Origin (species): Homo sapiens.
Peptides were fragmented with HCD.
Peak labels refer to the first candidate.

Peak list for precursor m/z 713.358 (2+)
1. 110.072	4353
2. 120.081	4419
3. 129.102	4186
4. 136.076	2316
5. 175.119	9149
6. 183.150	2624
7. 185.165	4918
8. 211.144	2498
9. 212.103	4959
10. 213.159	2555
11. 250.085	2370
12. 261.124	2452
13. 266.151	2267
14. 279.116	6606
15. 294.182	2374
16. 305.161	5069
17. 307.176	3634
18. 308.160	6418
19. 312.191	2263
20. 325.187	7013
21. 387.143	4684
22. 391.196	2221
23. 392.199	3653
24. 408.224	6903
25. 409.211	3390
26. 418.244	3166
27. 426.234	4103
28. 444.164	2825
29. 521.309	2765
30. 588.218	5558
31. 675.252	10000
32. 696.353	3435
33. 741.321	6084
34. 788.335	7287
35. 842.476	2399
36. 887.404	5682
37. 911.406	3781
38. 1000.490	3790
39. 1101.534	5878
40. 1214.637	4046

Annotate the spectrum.
y2 (250.085) | y3 (387.143) | y4 (444.164) | y6 (588.218) | y7 (675.252) | y8 (788.335) | y9 (887.404) | y10 (1000.490) | y11 (1101.534) | b2 (212.103) | b3 (325.187) | b4 (426.234) | b3-H2O (307.176) | b3-NH3 (308.160) | b4-H2O (408.224) | b4-NH3 (409.211) | b5-H2O (521.309) | internal PL-CO (183.150) | internal LV-CO (185.165) | internal PL (211.144) | internal LV (213.159) | internal PLT-H2O (294.182) | internal PLT (312.191) | H immonium (110.072)

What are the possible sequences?
- NPLTLVISGSGHC(cam)A, probability 99%

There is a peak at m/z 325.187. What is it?
It is b3 at m/z 325.187: the first 3 residues (NPL), charge 1+.

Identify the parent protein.
Alanine--glyoxylate aminotransferase (AGXT, P21549), residues 72 to 85.